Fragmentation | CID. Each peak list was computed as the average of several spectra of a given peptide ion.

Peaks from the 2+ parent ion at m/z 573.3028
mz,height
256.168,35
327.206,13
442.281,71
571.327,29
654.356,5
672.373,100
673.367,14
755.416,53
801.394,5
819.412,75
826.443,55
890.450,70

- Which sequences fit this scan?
  AALAM(ox)TEPVAR, 0.99

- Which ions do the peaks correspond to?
  b3 at 256.17, b4 at 327.21, y4 at 442.28, y5 at 571.33, y6 at 672.37, y6 iso1 at 673.37, y7-CH4SO at 755.42, b8 at 801.39, y7 at 819.41, y8-CH4SO at 826.44, y8 at 890.45